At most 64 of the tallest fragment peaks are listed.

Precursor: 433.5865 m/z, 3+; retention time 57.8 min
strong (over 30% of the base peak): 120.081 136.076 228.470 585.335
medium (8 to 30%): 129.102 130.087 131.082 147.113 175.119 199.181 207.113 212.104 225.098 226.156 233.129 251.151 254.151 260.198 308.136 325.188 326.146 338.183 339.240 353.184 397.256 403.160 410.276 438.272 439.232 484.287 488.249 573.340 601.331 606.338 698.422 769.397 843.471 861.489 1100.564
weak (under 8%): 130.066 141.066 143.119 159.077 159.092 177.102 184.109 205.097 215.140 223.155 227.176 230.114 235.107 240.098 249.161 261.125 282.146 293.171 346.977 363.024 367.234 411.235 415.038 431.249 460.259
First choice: LLS(-h2o)AAYITSHLK
Reliability: 0.85
Competing matches: something unlisted (0.15)
Mods: dehydration on S3
Elemental formula: C61H99N15O16
Precursor error: -1.3 ppm
Intensity explained: 68%
Bonds covered: 9 of 11
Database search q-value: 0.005
Species: Homo sapiens
Neutral mass: 1297.738 Da
Residues the ladder does not order: S3-A4
Annotated peaks: [(147.11, "y1 +K"), (260.20, "y2 +L"), (397.26, "y3 +H"), (484.29, "y4 +S"), (585.34, "y5 +T"), (293.17, "y5^2+"), (698.42, "y6 +I"), (861.49, "y7 +Y"), (431.25, "y7^2+"), (227.18, "b2 +LL"), (367.23, "b4 +S(-h2o)A"), (438.27, "b5 +A"), (601.33, "b6 +Y"), (129.10, "y1-H2O"), (130.09, "y1-NH3"), (843.47, "y7-H2O"), (199.18, "a2"), (339.24, "a4"), (410.28, "a5"), (573.34, "a6"), (141.07, "internal-S(-h2o)A"), (207.11, "internal-AY-CO"), (212.10, "internal-S(-h2o)AA"), (215.14, "internal-IT"), (223.16, "internal-HL-CO"), (225.10, "internal-SH"), (235.11, "internal-AY"), (251.15, "internal-HL"), (254.15, "internal-LS(-h2o)A"), (308.14, "internal-TSH-H2O"), (325.19, "internal-LS(-h2o)AA"), (326.15, "internal-TSH"), (338.18, "internal-SHL"), (439.23, "internal-ITSH"), (136.08, "imm. Y")]

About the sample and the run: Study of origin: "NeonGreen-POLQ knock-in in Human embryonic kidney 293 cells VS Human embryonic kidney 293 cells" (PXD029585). Species: Homo sapiens. The sample: strain: HEK-293T; material: nuclear extract; extract: mNeonGreen-Trap immunoprecipitation. The digest was prepared with trypsin. Spectra were recorded on Orbitrap Exploris 480 using HCD fragmentation.